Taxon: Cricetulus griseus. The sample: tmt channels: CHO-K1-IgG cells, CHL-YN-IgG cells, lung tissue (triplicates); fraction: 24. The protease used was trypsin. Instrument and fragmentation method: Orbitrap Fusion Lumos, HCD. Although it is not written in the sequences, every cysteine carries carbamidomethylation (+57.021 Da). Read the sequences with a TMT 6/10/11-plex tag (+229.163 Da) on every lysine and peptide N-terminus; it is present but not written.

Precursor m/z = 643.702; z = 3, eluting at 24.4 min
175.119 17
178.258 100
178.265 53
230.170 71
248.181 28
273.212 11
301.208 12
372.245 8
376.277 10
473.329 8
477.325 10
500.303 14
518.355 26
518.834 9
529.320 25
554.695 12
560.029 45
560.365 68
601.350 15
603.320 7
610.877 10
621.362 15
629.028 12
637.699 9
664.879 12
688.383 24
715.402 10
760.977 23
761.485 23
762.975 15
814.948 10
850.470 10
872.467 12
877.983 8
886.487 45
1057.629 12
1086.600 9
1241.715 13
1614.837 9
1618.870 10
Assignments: 175.119 y1, 230.170 cleaved tag, 273.212 a1, 301.208 b1, 372.245 b2, 500.303 b3, 529.320 y9^2+, 601.350 b4, 603.320 y7, 621.362 y11^2+, 637.699 precursor-18^3+, 664.879 y12^2+, 688.383 b5, 715.402 y13^2+, 814.948 y15^2+, 872.467 b7, 1057.629 y9, 1241.715 y11
Putative peptide: AAQTSPSPKAGAATGR (very high, 99%)
Mods: only the fixed ones; Molecular formula: C76[13C]8H143N23[15N]2O26; Monoisotopic mass: 1928.0845 Da; Share of listed intensity explained: 36%; Cleavages seen: 8 of 15; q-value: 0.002; Neutral mass: 1928.084 Da; Specificity: one end was not made by the enzyme